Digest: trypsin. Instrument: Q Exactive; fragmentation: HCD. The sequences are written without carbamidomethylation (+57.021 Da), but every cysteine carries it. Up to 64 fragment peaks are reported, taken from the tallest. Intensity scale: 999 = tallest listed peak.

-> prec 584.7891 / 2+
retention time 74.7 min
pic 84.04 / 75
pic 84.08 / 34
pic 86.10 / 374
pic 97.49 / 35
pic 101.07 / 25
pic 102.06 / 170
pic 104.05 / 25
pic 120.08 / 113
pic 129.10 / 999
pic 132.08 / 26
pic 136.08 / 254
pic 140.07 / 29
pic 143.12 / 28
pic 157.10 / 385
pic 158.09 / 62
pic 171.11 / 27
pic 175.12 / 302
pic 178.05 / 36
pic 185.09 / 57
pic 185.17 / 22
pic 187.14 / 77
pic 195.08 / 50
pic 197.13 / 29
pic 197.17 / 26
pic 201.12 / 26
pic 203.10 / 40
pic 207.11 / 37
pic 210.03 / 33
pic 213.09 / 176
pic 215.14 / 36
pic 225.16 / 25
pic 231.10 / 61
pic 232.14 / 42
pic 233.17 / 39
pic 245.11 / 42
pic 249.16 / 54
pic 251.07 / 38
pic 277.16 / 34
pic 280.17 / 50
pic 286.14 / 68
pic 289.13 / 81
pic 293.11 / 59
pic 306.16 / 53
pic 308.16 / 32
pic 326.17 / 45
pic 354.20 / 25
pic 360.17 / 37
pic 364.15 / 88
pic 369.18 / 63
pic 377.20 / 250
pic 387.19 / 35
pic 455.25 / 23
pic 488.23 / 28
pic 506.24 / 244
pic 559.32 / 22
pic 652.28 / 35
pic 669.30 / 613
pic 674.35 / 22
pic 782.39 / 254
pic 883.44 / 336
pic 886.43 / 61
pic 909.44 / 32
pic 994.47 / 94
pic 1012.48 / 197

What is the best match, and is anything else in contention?
* GVETLYEAMR: almost certain, 99%

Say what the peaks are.
84.04 → imm E-H2O
86.10 → imm L/I
102.06 → imm E
104.05 → imm M
129.10 → a(2)
136.08 → imm Y
157.10 → b(2)
158.09 → y(1)-NH3
175.12 → y(1)
187.14 → int. TL-CO
197.13 → int. TL-H2O
203.10 → int. ET-CO
213.09 → int. ET-H2O
215.14 → int. TL
231.10 → int. ET
249.16 → int. LY-CO
277.16 → int. LY
286.14 → b(3)
289.13 → y(2)-NH3
293.11 → int. YE
306.16 → y(2)
360.17 → y(3)-NH3
364.15 → int. YEA
369.18 → b(4)-H2O
377.20 → y(3)
387.19 → b(4)
488.23 → y(4)-H2O
506.24 → y(4)
652.28 → y(5)-NH3
669.30 → y(5)
782.39 → y(6)
883.44 → y(7)
1012.48 → y(8)

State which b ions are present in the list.
b2, b3 and b4.

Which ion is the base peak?
The signal at m/z 129.10 corresponds to a(2), namely the first 2 residues (GV), charge 1+, minus CO.